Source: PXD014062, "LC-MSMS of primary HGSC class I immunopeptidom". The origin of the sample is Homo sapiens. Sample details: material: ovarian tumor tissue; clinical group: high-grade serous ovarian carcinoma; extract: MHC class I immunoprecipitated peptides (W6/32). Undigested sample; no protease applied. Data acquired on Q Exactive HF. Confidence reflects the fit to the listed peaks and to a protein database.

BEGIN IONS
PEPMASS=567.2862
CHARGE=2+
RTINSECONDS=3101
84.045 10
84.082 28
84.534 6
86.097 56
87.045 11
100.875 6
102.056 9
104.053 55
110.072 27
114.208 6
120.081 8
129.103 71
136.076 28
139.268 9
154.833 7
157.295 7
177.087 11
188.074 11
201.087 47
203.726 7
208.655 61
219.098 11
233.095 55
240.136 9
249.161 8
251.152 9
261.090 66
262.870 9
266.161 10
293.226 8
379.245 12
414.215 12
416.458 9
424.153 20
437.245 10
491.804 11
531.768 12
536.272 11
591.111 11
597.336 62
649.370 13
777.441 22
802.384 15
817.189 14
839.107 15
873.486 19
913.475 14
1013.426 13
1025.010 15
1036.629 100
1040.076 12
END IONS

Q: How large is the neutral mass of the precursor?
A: The calculation (m/z − 1.00728) × 2 returns 1132.558 Da.

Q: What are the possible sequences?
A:
1) MEYIHKIEA, 0.99

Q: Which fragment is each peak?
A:
mz,ion
219.098,y2
597.336,y5
873.486,y7
437.245,y7(2+)
261.090,b2
424.153,b3
802.384,b6
201.087,y2-18
233.095,a2
251.152,int(IH)
266.161,int(HK)
379.245,int(IHK)
414.215,int(YIH)
84.045,E-18 immonium
84.082,K-17 immonium
86.097,L/I immonium
102.056,E immonium
104.053,M immonium
110.072,H immonium
136.076,Y immonium

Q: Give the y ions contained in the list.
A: y2, y5 and y7.

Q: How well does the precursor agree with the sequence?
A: We calculate m/z 567.2866, so the error is -0.7 ppm.

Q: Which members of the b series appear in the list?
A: b2, b3 and b6.

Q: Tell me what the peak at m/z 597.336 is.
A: m/z 597.336 is labelled y5, which refers to the last 5 residues (HKIEA), charge 1+.